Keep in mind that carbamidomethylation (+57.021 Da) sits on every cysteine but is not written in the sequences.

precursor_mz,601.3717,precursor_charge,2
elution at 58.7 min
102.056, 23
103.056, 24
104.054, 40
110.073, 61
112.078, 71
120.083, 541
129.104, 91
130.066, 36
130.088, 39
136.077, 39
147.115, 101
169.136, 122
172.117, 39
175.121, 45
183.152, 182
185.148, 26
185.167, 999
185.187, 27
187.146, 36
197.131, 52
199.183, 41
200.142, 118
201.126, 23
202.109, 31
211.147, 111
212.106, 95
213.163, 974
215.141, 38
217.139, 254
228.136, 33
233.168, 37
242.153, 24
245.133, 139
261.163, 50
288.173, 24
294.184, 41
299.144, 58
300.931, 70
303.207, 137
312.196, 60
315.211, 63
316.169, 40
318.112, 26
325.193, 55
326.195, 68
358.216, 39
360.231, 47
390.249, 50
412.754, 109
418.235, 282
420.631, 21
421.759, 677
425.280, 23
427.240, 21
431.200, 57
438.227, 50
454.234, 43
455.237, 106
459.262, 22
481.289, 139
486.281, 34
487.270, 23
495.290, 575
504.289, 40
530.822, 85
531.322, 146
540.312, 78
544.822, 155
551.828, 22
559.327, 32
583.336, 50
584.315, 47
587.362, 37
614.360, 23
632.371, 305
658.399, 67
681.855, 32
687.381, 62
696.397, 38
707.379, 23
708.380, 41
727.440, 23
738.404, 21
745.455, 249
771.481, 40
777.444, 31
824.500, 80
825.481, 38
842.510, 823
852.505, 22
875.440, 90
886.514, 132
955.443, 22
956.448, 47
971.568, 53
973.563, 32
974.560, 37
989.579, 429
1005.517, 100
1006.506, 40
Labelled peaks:
- y1, 147.115
- y3, 303.207
- y4, 418.235
- y5, 531.322
- y6, 632.371
- y7, 745.455
- y8, 842.510
- y8 2+, 421.759
- y9, 989.579
- y9 2+, 495.290
- b2, 213.163
- b3, 360.231
- y1-H2O, 129.104
- y1-NH3, 130.088
- y6-H2O, 614.360
- y7-H2O, 727.440
- y8-H2O, 824.500
- y8-NH3, 825.481
- y8-H2O 2+, 412.754
- y9-H2O, 971.568
- a2, 185.167
- internal PL-CO, 183.152
- internal LT-CO, 187.146
- internal LT-H2O, 197.131
- internal PL, 211.147
- internal LT, 215.141
- internal IF-CO, 233.168
- internal FP, 245.133
- internal IF, 261.163
- internal PLT-H2O, 294.184
- internal PLT, 312.196
- internal IFP, 358.216
- internal PLTL, 425.280
- internal PLTLN[Deamidated], 540.312
- imm(F), 120.083
Interpretation: VIFPLTLN[Deamidated]GVK, 99%
PTMs: deamidation on N8
Mass error: +14.2 ppm
Matched intensity: 69%
Bonds covered: 8 of 10
Precursor neutral mass: 1200.729 Da
Stretches of unproven order: V1-I2, G9-V10

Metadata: Recorded for this sample: material: bacterial cells; medium: meat simulation medium; time: exponential growth phase. enzyme=trypsin. MS instrument: Q Exactive HF-X | fragmentation: HCD.